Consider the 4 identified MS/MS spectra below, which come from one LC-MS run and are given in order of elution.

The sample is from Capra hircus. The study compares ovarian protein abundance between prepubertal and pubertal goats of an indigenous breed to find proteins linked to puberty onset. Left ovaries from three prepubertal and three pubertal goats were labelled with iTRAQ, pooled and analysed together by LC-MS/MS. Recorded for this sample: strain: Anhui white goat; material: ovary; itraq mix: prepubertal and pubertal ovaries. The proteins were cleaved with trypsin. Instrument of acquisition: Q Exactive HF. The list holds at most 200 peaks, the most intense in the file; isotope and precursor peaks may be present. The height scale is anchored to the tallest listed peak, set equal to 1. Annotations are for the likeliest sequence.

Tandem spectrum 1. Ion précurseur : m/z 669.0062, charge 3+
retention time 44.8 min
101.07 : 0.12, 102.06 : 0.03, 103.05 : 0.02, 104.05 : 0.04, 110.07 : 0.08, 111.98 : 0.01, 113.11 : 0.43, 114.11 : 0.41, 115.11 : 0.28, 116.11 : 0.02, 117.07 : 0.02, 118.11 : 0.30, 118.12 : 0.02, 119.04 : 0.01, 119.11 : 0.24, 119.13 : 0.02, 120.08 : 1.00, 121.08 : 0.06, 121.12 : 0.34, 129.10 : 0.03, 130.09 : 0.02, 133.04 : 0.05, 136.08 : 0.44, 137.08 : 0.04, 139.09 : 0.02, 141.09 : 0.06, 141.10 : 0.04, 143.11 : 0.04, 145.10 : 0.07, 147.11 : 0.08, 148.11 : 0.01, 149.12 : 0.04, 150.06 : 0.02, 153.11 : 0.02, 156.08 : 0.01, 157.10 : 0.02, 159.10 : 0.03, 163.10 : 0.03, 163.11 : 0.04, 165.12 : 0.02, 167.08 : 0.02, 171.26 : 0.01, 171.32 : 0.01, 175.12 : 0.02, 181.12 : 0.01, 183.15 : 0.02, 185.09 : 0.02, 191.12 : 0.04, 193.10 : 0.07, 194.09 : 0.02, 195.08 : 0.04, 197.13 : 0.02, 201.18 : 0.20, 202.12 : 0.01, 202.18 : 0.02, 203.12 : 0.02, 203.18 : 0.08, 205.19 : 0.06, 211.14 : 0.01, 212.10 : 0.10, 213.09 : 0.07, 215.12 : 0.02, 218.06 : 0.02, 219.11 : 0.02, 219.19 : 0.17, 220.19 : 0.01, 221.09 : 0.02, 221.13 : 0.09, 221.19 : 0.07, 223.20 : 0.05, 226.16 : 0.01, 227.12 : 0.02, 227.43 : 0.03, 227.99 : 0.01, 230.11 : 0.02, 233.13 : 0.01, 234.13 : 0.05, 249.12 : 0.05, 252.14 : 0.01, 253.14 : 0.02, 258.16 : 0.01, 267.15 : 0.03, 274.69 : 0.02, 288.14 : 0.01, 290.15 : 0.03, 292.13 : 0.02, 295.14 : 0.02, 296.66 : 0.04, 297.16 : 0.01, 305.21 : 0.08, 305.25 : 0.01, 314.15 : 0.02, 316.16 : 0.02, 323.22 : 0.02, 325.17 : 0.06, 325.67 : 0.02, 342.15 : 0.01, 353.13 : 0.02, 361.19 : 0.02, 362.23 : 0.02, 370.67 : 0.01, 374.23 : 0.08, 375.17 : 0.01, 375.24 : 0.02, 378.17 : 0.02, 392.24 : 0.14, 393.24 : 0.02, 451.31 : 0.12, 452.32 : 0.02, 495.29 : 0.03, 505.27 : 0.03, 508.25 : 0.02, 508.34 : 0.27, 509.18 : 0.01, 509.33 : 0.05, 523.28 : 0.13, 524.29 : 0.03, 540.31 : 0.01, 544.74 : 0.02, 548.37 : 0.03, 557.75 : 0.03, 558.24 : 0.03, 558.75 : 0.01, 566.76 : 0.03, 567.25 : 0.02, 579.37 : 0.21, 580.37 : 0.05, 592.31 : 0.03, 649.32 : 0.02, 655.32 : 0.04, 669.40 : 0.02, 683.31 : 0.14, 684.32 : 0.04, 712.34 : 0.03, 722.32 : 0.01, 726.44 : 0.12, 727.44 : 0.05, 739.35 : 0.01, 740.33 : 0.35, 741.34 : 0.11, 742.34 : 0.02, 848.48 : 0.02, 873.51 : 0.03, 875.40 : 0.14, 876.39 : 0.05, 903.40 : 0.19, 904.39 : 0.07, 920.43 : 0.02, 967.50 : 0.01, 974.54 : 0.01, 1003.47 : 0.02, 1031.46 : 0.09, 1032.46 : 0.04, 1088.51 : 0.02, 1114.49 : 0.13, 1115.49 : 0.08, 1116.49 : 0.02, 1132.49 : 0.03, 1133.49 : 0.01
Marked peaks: 101.07 -> imm Q, 104.05 -> imm M, 113.11 -> reporter ion, 114.11 -> reporter ion, 115.11 -> reporter ion, 116.11 -> reporter ion, 118.11 -> reporter ion, 118.12 -> reporter ion, 119.11 -> reporter ion, 121.12 -> reporter ion, 133.04 -> imm C(cam), 136.08 -> imm Y, 137.08 -> imm Y isotope, 191.12 -> int FA-CO, 202.12 -> int QT-CO, 212.10 -> int QT-H2O, 218.06 -> int C(+57.02)G, 219.11 -> int FA, 221.13 -> int TF-CO, 226.16 -> y1^2, 230.11 -> int QT, 249.12 -> int TF, 267.15 -> int FF-CO, 292.13 -> int YQ, 295.14 -> int FF, 305.21 -> cleaved tag, 392.24 -> b1, 393.24 -> b1 isotope, 451.31 -> y1, 452.32 -> y1 isotope, 495.29 -> a2, 505.27 -> b2-H2O, 508.34 -> y2, 523.28 -> b2, 524.29 -> b2 isotope, 579.37 -> y3, 655.32 -> a3, 683.31 -> b3, 684.32 -> b3 isotope, 712.34 -> a4, 722.32 -> b4-H2O, 726.44 -> y4, 727.44 -> y4 isotope, 740.33 -> b4, 741.34 -> b4 isotope, 742.34 -> b4 2nd isotope, 873.51 -> y5, 875.40 -> a5, 903.40 -> b5, 1031.46 -> b6, 1032.46 -> b6 isotope, 1114.49 -> b7-H2O, 1115.49 -> b7-H2O isotope, 1116.49 -> b7-H2O 2nd isotope, 1132.49 -> b7, 1133.49 -> b7 isotope
Suggested sequence: (+304.21)-SMC(+57.02)GYQTFFAGK(+304.21) - 99%

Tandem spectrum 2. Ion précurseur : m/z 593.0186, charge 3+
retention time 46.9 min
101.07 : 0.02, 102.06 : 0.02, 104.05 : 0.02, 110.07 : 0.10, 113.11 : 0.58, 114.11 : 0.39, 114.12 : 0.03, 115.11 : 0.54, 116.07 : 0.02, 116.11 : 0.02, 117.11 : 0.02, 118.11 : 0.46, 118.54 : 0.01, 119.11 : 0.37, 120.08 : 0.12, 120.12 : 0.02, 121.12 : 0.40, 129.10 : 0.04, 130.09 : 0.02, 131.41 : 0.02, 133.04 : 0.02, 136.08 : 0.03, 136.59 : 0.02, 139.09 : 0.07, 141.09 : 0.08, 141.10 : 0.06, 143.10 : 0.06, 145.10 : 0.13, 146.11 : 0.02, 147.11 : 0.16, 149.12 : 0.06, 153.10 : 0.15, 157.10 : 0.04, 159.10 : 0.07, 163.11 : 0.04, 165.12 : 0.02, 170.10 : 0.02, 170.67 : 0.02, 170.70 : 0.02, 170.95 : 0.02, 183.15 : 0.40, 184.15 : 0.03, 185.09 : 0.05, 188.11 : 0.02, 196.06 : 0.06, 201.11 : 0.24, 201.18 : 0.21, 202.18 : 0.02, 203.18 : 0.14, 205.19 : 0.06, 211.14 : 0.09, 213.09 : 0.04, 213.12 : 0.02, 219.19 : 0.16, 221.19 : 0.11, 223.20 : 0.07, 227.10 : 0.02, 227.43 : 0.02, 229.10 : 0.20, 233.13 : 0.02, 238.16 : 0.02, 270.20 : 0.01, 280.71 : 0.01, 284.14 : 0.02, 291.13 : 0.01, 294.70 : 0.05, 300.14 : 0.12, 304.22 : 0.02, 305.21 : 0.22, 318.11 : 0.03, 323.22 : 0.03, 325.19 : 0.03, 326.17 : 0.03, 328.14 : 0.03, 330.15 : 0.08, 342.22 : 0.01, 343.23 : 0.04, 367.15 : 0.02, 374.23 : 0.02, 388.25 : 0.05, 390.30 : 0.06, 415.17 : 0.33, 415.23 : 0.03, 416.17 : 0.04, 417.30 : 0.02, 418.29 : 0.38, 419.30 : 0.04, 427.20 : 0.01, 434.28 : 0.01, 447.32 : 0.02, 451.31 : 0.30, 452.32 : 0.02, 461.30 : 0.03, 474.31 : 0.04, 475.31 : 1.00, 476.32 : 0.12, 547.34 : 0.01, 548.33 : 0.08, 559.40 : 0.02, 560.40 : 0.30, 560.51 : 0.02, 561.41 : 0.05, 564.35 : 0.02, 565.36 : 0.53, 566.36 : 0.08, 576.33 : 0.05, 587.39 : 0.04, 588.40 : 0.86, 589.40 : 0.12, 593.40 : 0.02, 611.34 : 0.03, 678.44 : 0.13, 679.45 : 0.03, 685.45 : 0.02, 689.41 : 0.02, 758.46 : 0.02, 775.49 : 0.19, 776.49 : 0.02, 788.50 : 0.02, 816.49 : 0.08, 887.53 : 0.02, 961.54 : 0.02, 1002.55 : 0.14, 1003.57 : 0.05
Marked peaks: 104.05 -> imm M, 113.11 -> reporter ion, 114.11 -> reporter ion, 114.12 -> reporter ion, 115.11 -> reporter ion, 116.11 -> reporter ion, 117.11 -> reporter ion, 118.11 -> reporter ion, 119.11 -> reporter ion, 120.12 -> reporter ion, 121.12 -> reporter ion, 183.15 -> int IP-CO, 184.15 -> int IP-CO isotope, 185.09 -> int DP-CO, 201.11 -> int PM-CO, 211.14 -> int IP, 213.09 -> int DP, 229.10 -> int PM, 300.14 -> int PMA, 305.21 -> cleaved tag, 318.11 -> int MAD, 388.25 -> y4^2, 390.30 -> a1, 418.29 -> b1, 419.30 -> b1 isotope, 447.32 -> a2, 451.31 -> y1, 452.32 -> y1 isotope, 475.31 -> b2, 476.32 -> b2 isotope, 547.34 -> y2-H2O, 548.33 -> y2-NH3, 560.40 -> a3, 561.41 -> a3 isotope, 565.36 -> y2, 566.36 -> y2 isotope, 588.40 -> b3, 589.40 -> b3 isotope, 678.44 -> y3, 679.45 -> y3 isotope, 685.45 -> b4, 758.46 -> y4-NH3, 775.49 -> y4, 776.49 -> y4 isotope, 788.50 -> a5, 816.49 -> b5, 887.53 -> b6, 961.54 -> y6, 1002.55 -> b7
Suggested sequence: (+304.21)-IGIPMADPINK(+304.21) - 99%

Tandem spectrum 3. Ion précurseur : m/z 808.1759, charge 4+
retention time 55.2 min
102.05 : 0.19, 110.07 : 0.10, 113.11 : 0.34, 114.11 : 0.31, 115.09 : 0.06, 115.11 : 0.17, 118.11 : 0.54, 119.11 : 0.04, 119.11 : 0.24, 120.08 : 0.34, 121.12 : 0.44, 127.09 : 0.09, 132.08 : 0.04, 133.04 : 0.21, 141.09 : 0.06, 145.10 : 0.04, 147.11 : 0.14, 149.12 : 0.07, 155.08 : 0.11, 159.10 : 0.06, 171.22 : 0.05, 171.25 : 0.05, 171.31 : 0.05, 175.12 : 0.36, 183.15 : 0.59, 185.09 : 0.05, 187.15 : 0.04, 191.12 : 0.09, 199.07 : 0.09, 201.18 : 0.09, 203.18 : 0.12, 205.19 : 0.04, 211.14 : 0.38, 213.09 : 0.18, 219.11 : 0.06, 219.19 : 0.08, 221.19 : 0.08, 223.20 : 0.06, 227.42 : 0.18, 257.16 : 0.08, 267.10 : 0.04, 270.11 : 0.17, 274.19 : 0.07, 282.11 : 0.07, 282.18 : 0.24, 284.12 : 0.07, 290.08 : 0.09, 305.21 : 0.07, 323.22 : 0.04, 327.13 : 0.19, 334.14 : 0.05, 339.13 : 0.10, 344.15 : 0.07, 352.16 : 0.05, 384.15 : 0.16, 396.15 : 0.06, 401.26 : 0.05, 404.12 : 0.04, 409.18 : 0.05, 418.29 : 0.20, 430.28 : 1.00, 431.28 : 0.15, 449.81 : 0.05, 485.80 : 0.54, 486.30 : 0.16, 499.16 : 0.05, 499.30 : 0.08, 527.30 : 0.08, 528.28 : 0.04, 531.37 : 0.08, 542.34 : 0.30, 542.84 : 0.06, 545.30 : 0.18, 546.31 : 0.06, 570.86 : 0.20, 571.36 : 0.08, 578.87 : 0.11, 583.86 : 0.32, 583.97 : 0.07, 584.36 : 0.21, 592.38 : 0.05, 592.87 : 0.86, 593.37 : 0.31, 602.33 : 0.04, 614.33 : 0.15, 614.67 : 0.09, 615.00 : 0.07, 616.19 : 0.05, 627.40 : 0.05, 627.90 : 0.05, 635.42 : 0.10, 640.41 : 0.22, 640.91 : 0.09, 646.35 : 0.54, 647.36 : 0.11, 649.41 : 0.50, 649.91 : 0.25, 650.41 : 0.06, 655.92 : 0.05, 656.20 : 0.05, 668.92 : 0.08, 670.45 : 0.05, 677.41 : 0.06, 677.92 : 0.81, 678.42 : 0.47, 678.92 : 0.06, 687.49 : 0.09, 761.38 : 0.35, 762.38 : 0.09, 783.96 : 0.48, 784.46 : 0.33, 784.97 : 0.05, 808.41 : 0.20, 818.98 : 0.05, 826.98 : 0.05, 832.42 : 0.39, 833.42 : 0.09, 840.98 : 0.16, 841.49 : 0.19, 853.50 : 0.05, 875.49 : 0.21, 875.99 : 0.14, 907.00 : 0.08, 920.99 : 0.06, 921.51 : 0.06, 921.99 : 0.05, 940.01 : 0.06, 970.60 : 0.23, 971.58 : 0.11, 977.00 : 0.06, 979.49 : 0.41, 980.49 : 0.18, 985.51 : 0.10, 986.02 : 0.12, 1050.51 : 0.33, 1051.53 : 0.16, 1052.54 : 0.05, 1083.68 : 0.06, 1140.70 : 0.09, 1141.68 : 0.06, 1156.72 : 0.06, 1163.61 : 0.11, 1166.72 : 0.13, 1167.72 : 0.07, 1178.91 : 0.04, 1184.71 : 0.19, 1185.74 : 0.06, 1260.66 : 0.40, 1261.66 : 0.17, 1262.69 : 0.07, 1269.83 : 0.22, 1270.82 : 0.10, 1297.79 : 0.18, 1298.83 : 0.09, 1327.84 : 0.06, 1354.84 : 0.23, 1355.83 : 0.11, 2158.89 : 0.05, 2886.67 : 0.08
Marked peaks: 102.05 -> imm E, 113.11 -> reporter ion, 114.11 -> reporter ion, 115.11 -> reporter ion, 118.11 -> reporter ion, 119.11 -> reporter ion, 119.11 -> reporter ion, 121.12 -> reporter ion, 127.09 -> int GP-CO, 133.04 -> imm C(cam), 155.08 -> int GP, 175.12 -> y1, 183.15 -> int PL-CO, 191.12 -> int AF-CO, 211.14 -> int PL, 219.11 -> int AF, 257.16 -> y2-NH3, 270.11 -> int GPD, 274.19 -> y2, 282.18 -> int PLA, 284.12 -> int PAD, 290.08 -> int C(+57.02)E, 305.21 -> cleaved tag, 327.13 -> int PDN, 384.15 -> int GPDN, 404.12 -> int NC(+57.02)E, 418.29 -> b1, 430.28 -> y4, 431.28 -> y4 isotope, 485.80 -> b6^2, 486.30 -> b6^2 isotope, 527.30 -> y5-H2O, 528.28 -> y5-NH3, 531.37 -> b2, 542.34 -> b7^2, 542.84 -> b7^2 isotope, 545.30 -> y5, 546.31 -> y5 isotope, 583.86 -> b8-H2O^2, 584.36 -> b8-NH3^2, 592.87 -> b8^2, 593.37 -> b8^2 isotope, 640.41 -> b9-H2O^2, 640.91 -> b9-H2O^2 isotope, 646.35 -> y6, 647.36 -> y6 isotope, 649.41 -> b9^2, 649.91 -> b9^2 isotope, 650.41 -> b9^2 2nd isotope, 668.92 -> b10-H2O^2, 670.45 -> b3-NH3, 677.92 -> b10^2, 678.42 -> b10^2 isotope, 687.49 -> b3, 761.38 -> y7, 762.38 -> y7 isotope, 783.96 -> b12^2, 784.46 -> b12^2 isotope, 832.42 -> y8, 833.42 -> y8 isotope, 840.98 -> b13^2, 841.49 -> b13^2 isotope, 920.99 -> b14^2, 970.60 -> b6, 977.00 -> b15-NH3^2, 979.49 -> y9, 980.49 -> y9 isotope, 985.51 -> b15^2, 986.02 -> b15^2 isotope, 1050.51 -> y10, 1083.68 -> b7, 1163.61 -> y11, 1166.72 -> b8-H2O, 1167.72 -> b8-H2O isotope, 1184.71 -> b8, 1260.66 -> y12, 1261.66 -> y12 isotope, 1354.84 -> b10
Suggested sequence: (+304.21)-LIRPADLTLGPDNC(+57.02)EPLAFADTDGVVR - 99%

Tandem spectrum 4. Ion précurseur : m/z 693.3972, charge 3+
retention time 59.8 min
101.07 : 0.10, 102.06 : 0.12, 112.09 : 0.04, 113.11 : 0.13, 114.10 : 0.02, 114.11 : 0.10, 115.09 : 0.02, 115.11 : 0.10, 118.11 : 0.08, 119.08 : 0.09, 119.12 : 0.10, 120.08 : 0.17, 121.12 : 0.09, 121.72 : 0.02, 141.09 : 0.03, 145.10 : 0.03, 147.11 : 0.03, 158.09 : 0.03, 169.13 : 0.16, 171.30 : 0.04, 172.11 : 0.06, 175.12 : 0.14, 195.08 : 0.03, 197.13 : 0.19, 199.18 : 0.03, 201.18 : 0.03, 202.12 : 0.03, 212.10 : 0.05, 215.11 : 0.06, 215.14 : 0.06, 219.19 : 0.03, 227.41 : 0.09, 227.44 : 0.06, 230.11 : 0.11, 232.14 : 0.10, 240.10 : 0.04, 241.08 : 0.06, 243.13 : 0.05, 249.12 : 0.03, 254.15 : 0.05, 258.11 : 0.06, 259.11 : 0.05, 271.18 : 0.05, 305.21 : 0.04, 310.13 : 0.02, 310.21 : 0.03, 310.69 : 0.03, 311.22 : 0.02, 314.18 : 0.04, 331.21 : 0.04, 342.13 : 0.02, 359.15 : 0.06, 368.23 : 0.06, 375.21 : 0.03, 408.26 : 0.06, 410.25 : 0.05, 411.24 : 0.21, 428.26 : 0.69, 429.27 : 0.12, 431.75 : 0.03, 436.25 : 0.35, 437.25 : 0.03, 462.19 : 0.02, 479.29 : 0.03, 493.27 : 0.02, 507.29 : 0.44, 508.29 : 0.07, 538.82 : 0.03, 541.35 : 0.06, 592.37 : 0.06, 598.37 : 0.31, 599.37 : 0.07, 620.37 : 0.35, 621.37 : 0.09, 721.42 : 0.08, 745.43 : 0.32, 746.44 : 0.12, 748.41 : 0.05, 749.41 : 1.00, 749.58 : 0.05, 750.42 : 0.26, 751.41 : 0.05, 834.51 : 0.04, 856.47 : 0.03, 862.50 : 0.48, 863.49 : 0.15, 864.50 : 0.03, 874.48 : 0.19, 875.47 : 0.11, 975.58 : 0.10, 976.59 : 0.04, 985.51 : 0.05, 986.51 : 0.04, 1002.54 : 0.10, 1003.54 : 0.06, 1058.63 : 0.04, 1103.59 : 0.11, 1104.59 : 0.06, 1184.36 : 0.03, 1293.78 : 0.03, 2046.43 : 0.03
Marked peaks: 101.07 -> imm Q, 102.06 -> imm E, 112.09 -> imm R-NH3, 113.11 -> reporter ion, 114.10 -> reporter ion, 114.11 -> reporter ion, 115.11 -> reporter ion, 118.11 -> reporter ion, 119.12 -> reporter ion, 121.12 -> reporter ion, 158.09 -> y1-NH3, 169.13 -> int PV-CO, 175.12 -> y1, 197.13 -> int PV, 212.10 -> int TQ-H2O, 215.11 -> y2-NH3, 215.14 -> int LT, 230.11 -> int TQ, 232.14 -> y2, 240.10 -> int QE-H2O, 243.13 -> int LE, 254.15 -> int PVG, 258.11 -> int QE, 271.18 -> y5^2, 310.21 -> int IPV, 314.18 -> y3-NH3, 331.21 -> y3, 359.15 -> int TQE, 408.26 -> a1, 410.25 -> y4-H2O, 411.24 -> y4-NH3, 428.26 -> y4, 429.27 -> y4 isotope, 436.25 -> b1, 437.25 -> b1 isotope, 479.29 -> a2, 507.29 -> b2, 508.29 -> b2 isotope, 541.35 -> y5, 592.37 -> a3, 598.37 -> y6, 599.37 -> y6 isotope, 620.37 -> b3, 621.37 -> b3 isotope, 721.42 -> a4, 745.43 -> y7, 746.44 -> y7 isotope, 749.41 -> b4, 750.42 -> b4 isotope, 856.47 -> y8-H2O, 862.50 -> b5, 863.49 -> b5 isotope, 864.50 -> b5 2nd isotope, 874.48 -> y8, 975.58 -> b6, 976.59 -> b6 isotope, 985.51 -> y9-NH3, 986.51 -> y9-NH3 isotope, 1002.54 -> y9, 1003.54 -> y9 isotope, 1058.63 -> b7-H2O, 1103.59 -> y10, 1104.59 -> y10 isotope
Suggested sequence: (+304.21)-MALELLTQEFGIPVGR - 90%